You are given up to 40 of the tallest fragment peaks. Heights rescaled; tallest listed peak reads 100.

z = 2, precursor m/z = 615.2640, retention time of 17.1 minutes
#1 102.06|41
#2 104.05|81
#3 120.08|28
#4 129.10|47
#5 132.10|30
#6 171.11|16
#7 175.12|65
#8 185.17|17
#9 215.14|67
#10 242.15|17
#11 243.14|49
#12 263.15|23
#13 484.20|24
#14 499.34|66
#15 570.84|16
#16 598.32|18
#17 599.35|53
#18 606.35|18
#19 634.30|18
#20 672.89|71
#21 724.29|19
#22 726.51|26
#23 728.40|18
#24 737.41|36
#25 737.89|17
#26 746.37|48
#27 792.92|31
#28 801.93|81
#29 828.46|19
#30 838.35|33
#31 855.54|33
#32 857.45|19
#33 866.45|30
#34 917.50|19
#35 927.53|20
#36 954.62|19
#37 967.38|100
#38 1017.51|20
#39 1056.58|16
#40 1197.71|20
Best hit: LGHDDEGNEML
Probability correct: 0.99
Elemental formula: C49H76N14O21S; Theoretical neutral mass: 1228.5030 Da; Precursor mass error: +8.5 ppm; Backbone bonds with an ion: 5 of 10; Protein: UPF0473 protein DEACI_1497 (DEACI_1497, A0A8S0Y337); Location: 132-142; Neutral mass: 1228.513 Da; Peptide ends: one end was not made by the enzyme; Order not fixed by the main ion series: L1-G2, H3-G7
What each peak is: E immonium (102.06), M immonium (104.05), y1+ (132.10), b2+ (171.11), y2+ (263.15), b9++ (484.20), b7+ (724.29), b8+ (838.35), b9+ (967.38)

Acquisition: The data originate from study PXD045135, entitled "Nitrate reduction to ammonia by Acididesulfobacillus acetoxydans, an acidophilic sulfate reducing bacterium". Source species: Acididesulfobacillus acetoxydans. The peptides come from proteins digested with trypsin. Peptides were fragmented with HCD and the spectra were recorded on Orbitrap Exploris 480.